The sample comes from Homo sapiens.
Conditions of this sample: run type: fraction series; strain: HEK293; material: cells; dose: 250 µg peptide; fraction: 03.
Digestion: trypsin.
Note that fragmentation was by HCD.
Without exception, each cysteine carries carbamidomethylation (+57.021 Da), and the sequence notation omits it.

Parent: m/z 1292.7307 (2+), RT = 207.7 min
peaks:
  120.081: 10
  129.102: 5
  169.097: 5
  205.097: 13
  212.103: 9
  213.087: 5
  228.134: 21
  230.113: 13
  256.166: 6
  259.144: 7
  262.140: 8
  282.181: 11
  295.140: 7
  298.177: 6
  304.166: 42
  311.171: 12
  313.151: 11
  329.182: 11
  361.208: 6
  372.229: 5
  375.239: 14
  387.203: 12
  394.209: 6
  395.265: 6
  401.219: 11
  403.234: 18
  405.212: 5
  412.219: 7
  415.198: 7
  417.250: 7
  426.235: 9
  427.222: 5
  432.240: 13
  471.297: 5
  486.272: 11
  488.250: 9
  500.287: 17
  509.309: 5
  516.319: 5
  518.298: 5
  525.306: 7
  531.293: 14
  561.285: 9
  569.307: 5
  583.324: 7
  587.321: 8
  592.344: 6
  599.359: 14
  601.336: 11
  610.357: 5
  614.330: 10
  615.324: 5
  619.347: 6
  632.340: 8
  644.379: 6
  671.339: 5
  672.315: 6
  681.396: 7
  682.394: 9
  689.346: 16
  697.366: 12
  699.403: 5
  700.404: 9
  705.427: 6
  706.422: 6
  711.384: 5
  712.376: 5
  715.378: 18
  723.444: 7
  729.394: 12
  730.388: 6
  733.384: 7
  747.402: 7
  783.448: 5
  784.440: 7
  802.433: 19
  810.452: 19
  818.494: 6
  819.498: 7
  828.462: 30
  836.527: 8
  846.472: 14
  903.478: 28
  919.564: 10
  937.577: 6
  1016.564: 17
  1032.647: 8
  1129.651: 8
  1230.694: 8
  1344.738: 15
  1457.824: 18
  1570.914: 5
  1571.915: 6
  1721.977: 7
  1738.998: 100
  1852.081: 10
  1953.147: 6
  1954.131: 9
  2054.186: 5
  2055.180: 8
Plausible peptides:
1) FGVVQTTLPAILNTLLTLQEAVDK | confident
Modified residues: none | Chemical formula: C118H198N28O36 | Monoisotopic mass: 2583.4524 Da | Neutral mass: 2583.447 Da
Annotation: {"120.081": "imm. F", "129.102": "y1-H2O", "169.097": "int(PA)", "205.097": "b2", "212.103": "int(QT-H2O)", "228.134": "int(VQ)", "230.113": "int(QT)", "256.166": "int(GVV)", "262.140": "y2", "282.181": "int(LPA)", "304.166": "b3", "311.171": "int(VQT-H2O)", "329.182": "int(VQT)", "361.208": "y3", "375.239": "a4", "395.265": "int(LPAI)", "403.234": "b4", "509.309": "int(PAILN)", "531.293": "b5", "561.285": "y5", "610.357": "int(PAILNT)", "614.330": "b6-H2O", "632.340": "b6", "671.339": "y6-H2O", "672.315": "y6-NH3", "689.346": "y6", "715.378": "b7-H2O", "733.384": "b7", "802.433": "y7", "828.462": "b8-H2O", "846.472": "b8", "903.478": "y8", "1016.564": "y9", "1129.651": "y10", "1230.694": "y11", "1344.738": "y12", "1457.824": "y13", "1570.914": "y14", "1571.915": "y14 isotope", "1721.977": "y16-NH3", "1738.998": "y16", "1852.081": "y17", "2054.186": "y19", "2055.180": "y19 isotope"}